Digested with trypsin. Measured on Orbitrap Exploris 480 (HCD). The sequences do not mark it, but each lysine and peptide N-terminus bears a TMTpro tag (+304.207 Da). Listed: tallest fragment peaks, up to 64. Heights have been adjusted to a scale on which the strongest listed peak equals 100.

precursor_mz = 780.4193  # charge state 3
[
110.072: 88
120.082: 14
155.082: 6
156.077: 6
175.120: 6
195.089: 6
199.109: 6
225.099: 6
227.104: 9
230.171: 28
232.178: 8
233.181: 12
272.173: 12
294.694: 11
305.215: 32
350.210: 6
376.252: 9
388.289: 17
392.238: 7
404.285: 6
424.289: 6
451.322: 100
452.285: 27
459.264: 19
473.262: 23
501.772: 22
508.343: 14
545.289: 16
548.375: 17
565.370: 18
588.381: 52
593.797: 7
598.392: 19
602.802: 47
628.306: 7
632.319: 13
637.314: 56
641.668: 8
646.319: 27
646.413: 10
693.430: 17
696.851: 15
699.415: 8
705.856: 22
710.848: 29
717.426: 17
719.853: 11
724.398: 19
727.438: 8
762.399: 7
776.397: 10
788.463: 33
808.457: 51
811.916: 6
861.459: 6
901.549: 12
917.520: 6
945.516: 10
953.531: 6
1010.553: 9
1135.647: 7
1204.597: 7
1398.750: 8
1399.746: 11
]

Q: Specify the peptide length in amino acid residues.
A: Its length is 15 residues.

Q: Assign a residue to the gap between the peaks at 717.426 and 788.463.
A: It works out to 71.037, which fits alanine (A) (residue mass 71.037).

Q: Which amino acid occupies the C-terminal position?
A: K (lysine).

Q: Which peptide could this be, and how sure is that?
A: FLQDHGSDSFLAEHK, 0.99

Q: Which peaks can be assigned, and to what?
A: 110.07 -> Imm-H | 120.08 -> Imm-F | 195.09 -> int HG | 294.69 -> y2²⁺ | 305.22 -> intact tag | 350.21 -> y3-H2O²⁺ | 424.29 -> a1 | 451.32 -> y1 | 452.29 -> b1 | 473.26 -> b5²⁺ | 501.77 -> b6²⁺ | 545.29 -> b7²⁺ | 565.37 -> b2 | 588.38 -> y2 | 593.80 -> b8-H2O²⁺ | 602.80 -> b8²⁺ | 637.31 -> b9-H2O²⁺ | 646.32 -> b9²⁺ | 693.43 -> b3 | 699.42 -> y3-H2O | 710.85 -> b10-H2O²⁺ | 717.43 -> y3 | 719.85 -> b10²⁺ | 776.40 -> b11²⁺ | 788.46 -> y4 | 808.46 -> b4 | 811.92 -> b12²⁺ | 901.55 -> y5 | 917.52 -> a5 | 945.52 -> b5 | 1135.65 -> y7 | 1204.60 -> b8